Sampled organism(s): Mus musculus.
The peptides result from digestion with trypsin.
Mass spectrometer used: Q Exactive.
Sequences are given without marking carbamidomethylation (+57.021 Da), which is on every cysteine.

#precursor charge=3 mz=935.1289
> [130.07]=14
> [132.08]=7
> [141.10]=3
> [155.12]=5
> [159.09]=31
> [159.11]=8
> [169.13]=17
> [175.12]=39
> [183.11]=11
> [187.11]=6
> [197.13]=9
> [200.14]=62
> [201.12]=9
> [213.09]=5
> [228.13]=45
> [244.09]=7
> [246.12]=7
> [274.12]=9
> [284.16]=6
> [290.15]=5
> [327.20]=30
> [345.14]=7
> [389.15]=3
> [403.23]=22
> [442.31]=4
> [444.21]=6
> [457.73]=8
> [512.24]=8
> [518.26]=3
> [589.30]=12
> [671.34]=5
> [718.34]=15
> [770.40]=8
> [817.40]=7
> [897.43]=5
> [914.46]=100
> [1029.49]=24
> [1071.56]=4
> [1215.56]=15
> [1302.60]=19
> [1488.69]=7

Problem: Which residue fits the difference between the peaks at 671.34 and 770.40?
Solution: Observed difference: 99.06. Matching residue: valine (V). Residue mass: 99.07.

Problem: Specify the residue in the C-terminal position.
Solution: Arginine, written R.

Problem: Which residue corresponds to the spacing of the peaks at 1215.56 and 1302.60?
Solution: The interval measures 87.04 and matches serine (S), residue mass 87.03.

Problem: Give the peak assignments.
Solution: 175.12 -> y1, 290.15 -> y2, 403.23 -> y3, 518.26 -> y4, 589.30 -> y5, 718.34 -> y6, 817.40 -> y7, 914.46 -> y8, 457.73 -> y8^2, 1029.49 -> y9, 1215.56 -> y10, 1302.60 -> y11, 1488.69 -> y13, 228.13 -> b2, 327.20 -> b3, 671.34 -> b6, 770.40 -> b7, 897.43 -> y8-NH3, 200.14 -> a2, 159.11 -> int SV-CO, 169.13 -> int PV-CO, 183.11 -> int VT-H2O, 187.11 -> int SV, 197.13 -> int PV, 201.12 -> int VT, 213.09 -> int DP, 244.09 -> int DQ, 246.12 -> int SW-CO, 274.12 -> int SW, 345.14 -> int TDQ, 389.15 -> int SWD, 444.21 -> int VTDQ, 512.24 -> int PVEAD, 159.09 -> Imm-W

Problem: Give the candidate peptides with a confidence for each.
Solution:
- NLVTDQVTETTLSVSWDPVEADIDR (almost certain, 99%)

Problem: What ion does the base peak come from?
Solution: Peak at m/z 914.46, assigned y8: the last 8 residues (PVEADIDR), charge 1+.